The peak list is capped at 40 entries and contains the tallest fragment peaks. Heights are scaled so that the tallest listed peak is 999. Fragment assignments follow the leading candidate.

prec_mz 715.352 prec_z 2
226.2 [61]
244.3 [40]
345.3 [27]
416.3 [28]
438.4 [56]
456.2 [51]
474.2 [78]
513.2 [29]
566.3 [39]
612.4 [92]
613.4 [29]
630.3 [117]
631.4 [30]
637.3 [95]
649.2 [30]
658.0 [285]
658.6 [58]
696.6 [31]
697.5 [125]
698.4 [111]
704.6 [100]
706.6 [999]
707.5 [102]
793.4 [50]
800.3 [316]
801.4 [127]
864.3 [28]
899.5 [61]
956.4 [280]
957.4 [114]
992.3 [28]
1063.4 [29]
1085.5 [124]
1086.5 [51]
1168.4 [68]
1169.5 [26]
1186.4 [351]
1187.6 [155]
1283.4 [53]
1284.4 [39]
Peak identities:
438.4,y4
566.3,y5
637.3,y6
800.3,y7
899.5,y8
956.4,y9
1085.5,y10
1186.4,y11
658.0,y12^2+
244.3,b2
345.3,b3
474.2,b4
630.3,b6
793.4,b7
864.3,b8
992.3,b9
1063.4,b10
1283.4,b12
1168.4,y11-H2O
226.2,b2-H2O
456.2,b4-H2O
513.2,b5-H2O
612.4,b6-H2O
706.6,prec-H2O^2+
631.4,b6 M+1
801.4,y7 M+1
957.4,y9 M+1
1086.5,y10 M+1
1187.6,y11 M+1
1284.4,b12 M+1
Top candidate: DKTEGVYAQAGYK (confidence 99%)
Mods: none
Molecular formula: C63H96N16O22
Measured neutral mass: 1428.689 Da
Residues whose order the peaks leave open: G11-Y12

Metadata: Cell pellets sonicated, proteins separated by SDS-PAGE with in-gel digestion, or S-Trap plus basic pH reversed-phase fractionation for pairwise pellets; supernatants enriched with StrataClean beads then gel. C18 nanoLC, CID data-dependent MS/MS on LTQ Orbitrap, Velos Pro or Elite. Proteins were subjected to digestion with trypsin. Which fragmentation method? CID. Fragments were measured at unit resolution, so match them within 0.5 m/z.